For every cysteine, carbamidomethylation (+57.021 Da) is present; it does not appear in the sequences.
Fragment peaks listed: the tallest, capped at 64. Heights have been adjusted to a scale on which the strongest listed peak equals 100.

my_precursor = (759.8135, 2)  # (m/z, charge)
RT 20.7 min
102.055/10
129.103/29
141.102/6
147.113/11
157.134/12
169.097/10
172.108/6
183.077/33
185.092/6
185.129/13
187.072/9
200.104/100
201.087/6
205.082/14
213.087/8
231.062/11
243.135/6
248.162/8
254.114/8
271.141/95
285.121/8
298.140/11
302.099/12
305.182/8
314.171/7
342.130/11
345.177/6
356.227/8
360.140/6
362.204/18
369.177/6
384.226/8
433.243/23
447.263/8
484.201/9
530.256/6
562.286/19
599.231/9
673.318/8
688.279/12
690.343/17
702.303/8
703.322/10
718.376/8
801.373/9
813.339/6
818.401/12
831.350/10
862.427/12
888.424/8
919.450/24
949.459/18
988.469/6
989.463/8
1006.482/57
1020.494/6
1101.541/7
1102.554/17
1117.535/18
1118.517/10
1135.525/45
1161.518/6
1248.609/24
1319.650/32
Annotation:
205.082	y2
688.279	y7
302.099	y3-H2O
102.055	imm(E)
831.350	b8
187.072	y2-H2O
702.303	b7
345.177	b3
813.339	b8-H2O
530.256	b5
Sequences that fit: {"TDKNAGDEPAEADDA": "90%"}
Modified residues: none
Formula: C59H91N17O30
Theoretical neutral mass: 1517.6118 Da
Precursor mass error: +0.4 ppm
Explained intensity: 9%
Bonds covered: 5 of 14
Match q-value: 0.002
Precursor neutral mass: 1517.612 Da
Specificity: one end was not made by the enzyme
Order taken from the database: T1-K3, N4-A5, G6-D7, P9-D13, D14-A15

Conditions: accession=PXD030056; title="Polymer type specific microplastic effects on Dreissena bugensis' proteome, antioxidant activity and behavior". Taxon: Dreissena rostriformis bugensis. Recorded for this sample: material: digestive gland. enzyme=trypsin. Measured on Q Exactive HF-X.